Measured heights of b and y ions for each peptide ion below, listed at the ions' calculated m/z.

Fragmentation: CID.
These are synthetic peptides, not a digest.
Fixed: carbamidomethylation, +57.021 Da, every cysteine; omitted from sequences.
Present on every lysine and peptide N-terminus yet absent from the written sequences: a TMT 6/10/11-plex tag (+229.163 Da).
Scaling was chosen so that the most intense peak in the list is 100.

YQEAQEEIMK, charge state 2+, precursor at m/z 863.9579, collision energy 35
376.276 57 y1
393.234 40 b1
439.746 2 y5^2+
507.316 77 y2
521.292 47 b2
539.294 2 y7^2+
620.400 65 y3
650.335 97 b3
667.845 2 y9^2+
721.372 49 b4
749.443 72 y4
849.430 48 b5
878.485 37 y5
978.473 65 b6
1006.544 35 y6
1077.581 100 y7
1107.516 94 b7
1206.624 46 y8
1220.600 67 b8
1334.682 46 y9
1351.640 47 b9

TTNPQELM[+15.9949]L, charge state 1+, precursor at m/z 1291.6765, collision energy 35
432.266 3 b2
546.308 27 b3
643.361 3 b4
746.375 16 y6
771.420 18 b5
860.418 3 y7
900.462 79 b6
961.466 2 y8
1013.547 100 b7
1160.582 53 b8

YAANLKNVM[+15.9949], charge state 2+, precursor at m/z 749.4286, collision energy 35
393.234 5 b1
464.271 5 b2
535.308 5 b3
560.350 16 b6^2+
617.371 32 b7^2+
649.351 5 b4
666.906 100 b8^2+
963.549 5 y6
1034.587 5 y7
1105.624 5 y8

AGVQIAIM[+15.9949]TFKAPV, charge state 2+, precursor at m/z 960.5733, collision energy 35
457.297 6 b3
585.356 12 b4
643.434 6 y4
698.440 12 b5
769.477 12 b6
790.502 6 y5
817.989 44 b11^2+
853.507 100 b12^2+
882.561 15 b7
891.550 6 y6
902.034 3 b13^2+
1029.596 3 b8
1038.586 6 y7
1151.670 3 y8
1222.707 9 y9
1335.791 3 y10
1463.849 3 y11

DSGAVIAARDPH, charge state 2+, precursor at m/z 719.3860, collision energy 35
253.130 4 y2
345.197 6 b1
432.229 1 b2
489.251 1 b3
524.258 1 y4
535.811 6 b9^2+
560.288 4 b4
593.325 100 b10^2+
595.295 3 y5
641.851 3 b11^2+
659.356 6 b5
666.332 4 y6
772.440 5 b6
779.416 4 y7
843.477 4 b7
878.484 2 y8
914.514 2 b8
1006.543 2 y10
1070.616 2 b9
1093.575 7 y11
1185.642 14 b10
1282.695 2 b11

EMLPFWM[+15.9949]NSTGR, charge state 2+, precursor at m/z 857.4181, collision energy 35
359.213 23 b1
490.253 50 b2
603.337 58 b3
678.315 4 y11^2+
700.390 8 b4
847.459 27 b5
867.378 8 y7
1111.499 100 y9
1180.573 8 b7
1224.583 19 y10
1294.616 4 b8
1355.624 19 y11
1539.717 4 b11

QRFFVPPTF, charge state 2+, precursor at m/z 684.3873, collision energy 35
267.134 3 y2
358.229 1 b1
364.187 10 y3
404.737 3 b4^2+
454.271 9 b5^2+
461.239 85 y4
502.798 27 b6^2+
514.330 2 b2
551.324 12 b7^2+
560.308 2 y5
601.848 29 b8^2+
661.398 4 b3
808.467 8 b4
907.535 100 b5
1004.588 2 b6
1010.546 3 y8

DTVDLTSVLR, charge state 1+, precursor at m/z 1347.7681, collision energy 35
474.303 1 y4
545.313 2 b3
575.351 2 y5
660.340 15 b4
688.435 61 y6
773.424 6 b5
803.462 3 y7
874.472 7 b6
902.531 2 y8
961.504 8 b7
1003.578 100 y9
1060.572 11 b8
1173.656 22 b9

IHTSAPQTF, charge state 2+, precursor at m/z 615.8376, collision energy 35
267.134 3 y2
343.254 2 b1
370.219 3 b5^2+
395.193 1 y3
418.745 3 b6^2+
480.313 8 b2
482.774 48 b7^2+
492.245 44 y4
533.298 40 b8^2+
563.282 7 y5
581.361 5 b3
650.314 3 y6
668.393 12 b4
739.430 100 b5
751.362 1 y7
836.483 2 b6
888.421 1 y8
964.541 7 b7